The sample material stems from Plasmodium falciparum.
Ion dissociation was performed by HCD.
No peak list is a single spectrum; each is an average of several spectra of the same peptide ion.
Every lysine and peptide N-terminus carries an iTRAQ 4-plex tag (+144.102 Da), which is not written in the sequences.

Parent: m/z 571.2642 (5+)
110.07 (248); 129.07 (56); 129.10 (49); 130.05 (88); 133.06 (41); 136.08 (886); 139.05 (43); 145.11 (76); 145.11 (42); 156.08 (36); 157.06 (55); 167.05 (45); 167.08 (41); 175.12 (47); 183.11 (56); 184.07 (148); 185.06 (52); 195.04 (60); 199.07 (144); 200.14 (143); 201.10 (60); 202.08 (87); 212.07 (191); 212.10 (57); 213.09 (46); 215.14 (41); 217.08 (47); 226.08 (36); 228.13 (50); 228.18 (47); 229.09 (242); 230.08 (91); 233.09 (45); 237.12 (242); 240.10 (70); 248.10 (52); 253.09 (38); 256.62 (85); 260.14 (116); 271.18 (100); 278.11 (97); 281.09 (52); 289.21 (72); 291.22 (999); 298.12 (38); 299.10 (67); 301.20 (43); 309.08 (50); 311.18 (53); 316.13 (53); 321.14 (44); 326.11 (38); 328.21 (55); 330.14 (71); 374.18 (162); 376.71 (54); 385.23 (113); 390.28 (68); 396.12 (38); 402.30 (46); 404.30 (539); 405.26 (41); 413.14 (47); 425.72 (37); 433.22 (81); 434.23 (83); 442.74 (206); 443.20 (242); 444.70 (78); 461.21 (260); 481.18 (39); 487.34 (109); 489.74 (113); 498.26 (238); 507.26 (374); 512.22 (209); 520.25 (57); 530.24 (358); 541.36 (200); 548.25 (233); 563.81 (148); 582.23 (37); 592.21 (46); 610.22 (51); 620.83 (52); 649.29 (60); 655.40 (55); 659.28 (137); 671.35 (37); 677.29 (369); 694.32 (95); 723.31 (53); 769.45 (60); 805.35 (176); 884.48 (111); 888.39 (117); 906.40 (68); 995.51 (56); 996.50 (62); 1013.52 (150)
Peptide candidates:
* DNSSEQTYNNSNNNIEDNNHIK	confident, 99%
Modified residues: only the fixed ones | Residues the ladder does not order: Y8-N13
Matched peaks: y1 at 291.22, y2 at 404.30, y3 at 541.36, y3²⁺ at 271.18, y4 at 655.40, y4²⁺ at 328.21, y5 at 769.45, y5²⁺ at 385.23, y6 at 884.48, y6²⁺ at 442.74, y7 at 1013.52, y7²⁺ at 507.26, y8²⁺ at 563.81, y9²⁺ at 620.83, b1 at 260.14, b2 at 374.18, b3 at 461.21, b4 at 548.25, b5 at 677.29, b6 at 805.35, b7 at 906.40, y5-NH3²⁺ at 376.71, y6-NH3²⁺ at 434.23, y7-H2O at 995.51, y7-NH3 at 996.50, y7-H2O²⁺ at 498.26, b3-H2O at 443.20, b4-H2O at 530.24, b5-H2O at 659.28, b7-H2O at 888.39, a3 at 433.22, a4 at 520.25, a5 at 649.29, internal NS-H2O at 184.07, internal SE-H2O at 199.07, internal NI-CO at 200.14, internal NN-CO at 201.10, internal NS at 202.08, internal SE at 217.08, internal NI at 228.13, internal NN at 229.09, internal DN at 230.08, internal YN at 278.11, internal NNS-H2O at 298.12, internal NNS at 316.13, internal DNNH at 481.18, imm. H at 110.07, imm. Y at 136.08, cleaved tag at 145.11